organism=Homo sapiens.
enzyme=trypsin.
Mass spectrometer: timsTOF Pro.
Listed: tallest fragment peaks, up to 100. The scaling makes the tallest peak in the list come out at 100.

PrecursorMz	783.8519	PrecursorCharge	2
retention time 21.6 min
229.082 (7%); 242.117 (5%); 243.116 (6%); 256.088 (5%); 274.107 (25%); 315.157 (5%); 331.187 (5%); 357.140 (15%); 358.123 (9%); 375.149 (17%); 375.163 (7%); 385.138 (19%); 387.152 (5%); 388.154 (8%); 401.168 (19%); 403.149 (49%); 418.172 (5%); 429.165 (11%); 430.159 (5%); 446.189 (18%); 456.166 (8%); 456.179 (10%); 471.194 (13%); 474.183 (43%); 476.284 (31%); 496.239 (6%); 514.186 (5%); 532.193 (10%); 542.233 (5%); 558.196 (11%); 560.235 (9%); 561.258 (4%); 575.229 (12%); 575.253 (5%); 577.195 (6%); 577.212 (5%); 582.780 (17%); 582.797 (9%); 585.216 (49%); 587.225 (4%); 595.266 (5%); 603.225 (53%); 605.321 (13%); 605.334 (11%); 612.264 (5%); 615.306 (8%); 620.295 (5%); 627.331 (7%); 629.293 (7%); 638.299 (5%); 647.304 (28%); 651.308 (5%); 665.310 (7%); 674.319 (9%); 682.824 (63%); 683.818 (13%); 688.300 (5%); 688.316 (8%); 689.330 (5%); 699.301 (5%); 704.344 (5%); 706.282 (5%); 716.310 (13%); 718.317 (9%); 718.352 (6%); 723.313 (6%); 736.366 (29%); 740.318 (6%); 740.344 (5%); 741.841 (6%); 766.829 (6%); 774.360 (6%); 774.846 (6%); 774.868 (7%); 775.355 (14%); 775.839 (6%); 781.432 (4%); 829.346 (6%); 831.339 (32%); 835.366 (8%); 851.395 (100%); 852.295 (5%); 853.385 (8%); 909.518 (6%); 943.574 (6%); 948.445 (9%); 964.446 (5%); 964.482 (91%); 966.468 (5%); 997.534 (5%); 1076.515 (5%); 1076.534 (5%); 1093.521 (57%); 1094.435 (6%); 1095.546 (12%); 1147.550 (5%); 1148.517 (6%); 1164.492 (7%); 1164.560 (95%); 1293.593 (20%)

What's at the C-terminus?
The residue is lysine (K).

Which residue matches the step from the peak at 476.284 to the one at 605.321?
Spacing 129.037 -> glutamate (E), residue mass 129.043.

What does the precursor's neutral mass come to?
Neutral mass = 2 × (m/z − 1.00728) = 1565.689 Da.

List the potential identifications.
SDAEAEIDMENSKK, probability 99%

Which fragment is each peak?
[(851.395, "y7"), (1164.560, "y10"), (964.482, "y8"), (682.824, "y12 2+"), (1093.521, "y9"), (603.225, "b6"), (585.216, "b6-H2O"), (403.149, "b4"), (474.183, "b5"), (831.339, "b8"), (476.284, "y4"), (736.366, "y6"), (647.304, "y11 2+"), (274.107, "b3"), (1293.593, "y11"), (385.138, "b4-H2O"), (401.168, "int AEAE"), (446.189, "a5"), (582.780, "y10 2+"), (375.149, "a4"), (605.321, "y5"), (716.310, "b7"), (575.229, "a6"), (456.179, "b5-H2O"), (688.316, "a7"), (774.846, "precursor-H2O 2+"), (718.352, "y6-H2O"), (387.152, "int DAEA"), (740.344, "y13 2+"), (638.299, "y11-H2O 2+")]

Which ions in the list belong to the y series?
y4, y5, y6, y7, y8, y9, y10, y11, y12 and y13.

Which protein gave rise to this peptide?
Talin-2 (TLN2, Q9Y4G6), residues 845 to 858.